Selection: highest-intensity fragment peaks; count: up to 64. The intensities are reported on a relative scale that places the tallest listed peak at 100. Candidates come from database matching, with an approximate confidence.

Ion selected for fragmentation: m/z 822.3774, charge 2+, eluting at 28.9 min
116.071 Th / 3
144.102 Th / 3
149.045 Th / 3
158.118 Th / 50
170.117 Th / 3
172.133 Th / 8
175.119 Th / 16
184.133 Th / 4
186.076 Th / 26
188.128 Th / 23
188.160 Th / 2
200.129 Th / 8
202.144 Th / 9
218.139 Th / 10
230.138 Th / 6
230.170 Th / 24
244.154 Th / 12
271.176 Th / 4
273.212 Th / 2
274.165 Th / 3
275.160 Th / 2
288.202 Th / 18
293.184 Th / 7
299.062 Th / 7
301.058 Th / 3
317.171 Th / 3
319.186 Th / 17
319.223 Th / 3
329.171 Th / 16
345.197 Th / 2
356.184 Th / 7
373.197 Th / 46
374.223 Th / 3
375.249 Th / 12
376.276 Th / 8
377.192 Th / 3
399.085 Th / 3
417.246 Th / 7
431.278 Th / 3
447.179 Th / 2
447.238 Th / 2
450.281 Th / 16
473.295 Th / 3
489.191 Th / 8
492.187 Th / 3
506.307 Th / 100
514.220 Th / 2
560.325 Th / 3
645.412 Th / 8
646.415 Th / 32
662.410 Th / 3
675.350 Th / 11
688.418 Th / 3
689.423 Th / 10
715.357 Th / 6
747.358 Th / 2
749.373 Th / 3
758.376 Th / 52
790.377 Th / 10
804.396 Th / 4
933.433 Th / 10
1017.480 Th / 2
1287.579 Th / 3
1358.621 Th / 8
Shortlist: {"[TMT6plex]-GSVSDEEM[Oxidation]M[Oxidation]ELR": "90%"}
Modifications: a TMT 6/10/11-plex tag on the N-terminus, oxidation on M8 and oxidation on M9; Mass error: +1.3 ppm; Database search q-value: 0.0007; Source protein: Plastin-2 (Lcp1, Q61233); Residues: 4-15; Organism: Mus musculus; Neutral mass: 1642.740 Da
Peak labels:
116.071 Th / 3 <unknown>
144.102 Th / 3 <unknown>
149.045 Th / 3 <unknown>
158.118 Th / 50 <unknown>
170.117 Th / 3 <unknown>
172.133 Th / 8 <unknown>
175.119 Th / 16 <y1>
184.133 Th / 4 <unknown>
186.076 Th / 26 <unknown>
188.128 Th / 23 <unknown>
188.160 Th / 2 <unknown>
200.129 Th / 8 <unknown>
202.144 Th / 9 <unknown>
218.139 Th / 10 <unknown>
230.138 Th / 6 <unknown>
230.170 Th / 24 <whole tag>
244.154 Th / 12 <unknown>
271.176 Th / 4 <y2-NH3>
273.212 Th / 2 <unknown>
274.165 Th / 3 <unknown>
275.160 Th / 2 <unknown>
288.202 Th / 18 <y2>
293.184 Th / 7 <unknown>
299.062 Th / 7 <unknown>
301.058 Th / 3 <unknown>
317.171 Th / 3 <unknown>
319.186 Th / 17 <unknown>
319.223 Th / 3 <unknown>
329.171 Th / 16 <unknown>
345.197 Th / 2 <unknown>
356.184 Th / 7 <unknown>
373.197 Th / 46 <unknown>
374.223 Th / 3 <b2>
375.249 Th / 12 <unknown>
376.276 Th / 8 <unknown>
377.192 Th / 3 <unknown>
399.085 Th / 3 <unknown>
417.246 Th / 7 <y3>
431.278 Th / 3 <unknown>
447.179 Th / 2 <unknown>
447.238 Th / 2 <unknown>
450.281 Th / 16 <unknown>
473.295 Th / 3 <b3>
489.191 Th / 8 <unknown>
492.187 Th / 3 <unknown>
506.307 Th / 100 <unknown>
514.220 Th / 2 <unknown>
560.325 Th / 3 <b4>
645.412 Th / 8 <unknown>
646.415 Th / 32 <unknown>
662.410 Th / 3 <unknown>
675.350 Th / 11 <b5>
688.418 Th / 3 <unknown>
689.423 Th / 10 <unknown>
715.357 Th / 6 <unknown>
747.358 Th / 2 <unknown>
749.373 Th / 3 <unknown>
758.376 Th / 52 <unknown>
790.377 Th / 10 <parent-CH4SO^2+>
804.396 Th / 4 <b6>
933.433 Th / 10 <b7>
1017.480 Th / 2 <unknown>
1287.579 Th / 3 <unknown>
1358.621 Th / 8 <unknown>

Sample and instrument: Species: Mus musculus. Recorded for this sample: strain: C57BL/6 background; material: tibialis anterior muscle; health: mixed: healthy and Duchenne muscular dystrophy models; time: 16 weeks of age; multiplexed genotypes: wild type, mdx, mdx52 (3 mice each); fraction: IEF fraction 17. enzyme=trypsin. The spectra come from Q Exactive, and fragmentation was by HCD.